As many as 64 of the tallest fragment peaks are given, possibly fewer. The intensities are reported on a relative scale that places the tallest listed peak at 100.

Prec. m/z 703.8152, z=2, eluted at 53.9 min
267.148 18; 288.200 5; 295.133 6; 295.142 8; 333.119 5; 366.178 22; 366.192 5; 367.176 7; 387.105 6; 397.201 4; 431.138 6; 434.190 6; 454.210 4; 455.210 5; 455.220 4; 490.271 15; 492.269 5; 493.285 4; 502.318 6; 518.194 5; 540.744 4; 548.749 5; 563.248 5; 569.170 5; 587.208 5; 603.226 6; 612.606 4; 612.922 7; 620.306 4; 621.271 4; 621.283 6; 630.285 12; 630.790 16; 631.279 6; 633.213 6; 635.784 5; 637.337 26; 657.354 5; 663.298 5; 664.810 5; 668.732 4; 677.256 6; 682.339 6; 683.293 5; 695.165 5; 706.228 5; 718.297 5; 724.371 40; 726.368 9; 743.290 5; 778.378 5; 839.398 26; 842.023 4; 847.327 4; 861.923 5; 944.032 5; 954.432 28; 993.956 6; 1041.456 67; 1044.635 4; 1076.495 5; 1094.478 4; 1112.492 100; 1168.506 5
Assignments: 288.200 (y2) | 490.271 (y4) | 637.337 (y5) | 724.371 (y6) | 839.398 (y7) | 954.432 (y8) | 1041.456 (y9) | 1112.492 (y10) | 630.285 (y11^2+) | 295.142 (b2) | 366.178 (b3) | 620.306 (y5-17) | 1094.478 (y10-18) | 621.283 (y11-18^2+) | 267.148 (a2) | 630.790 (y11^2+ isotope)
Top hit: FFASDDSFAMIR 0.99
Modifications: none
Elemental formula: C64H91N15O19S
Cleavages seen: 9 of 11
Cleavage: one end was not made by the enzyme
Order not fixed by the main ion series: A9-M10, I11-R12

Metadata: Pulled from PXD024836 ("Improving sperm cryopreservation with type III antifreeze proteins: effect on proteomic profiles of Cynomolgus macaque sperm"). Sample conditions: organism: Macaca fascicularis; material: sperm. Digestion enzyme: trypsin. For these measurements the instrument was timsTOF Pro.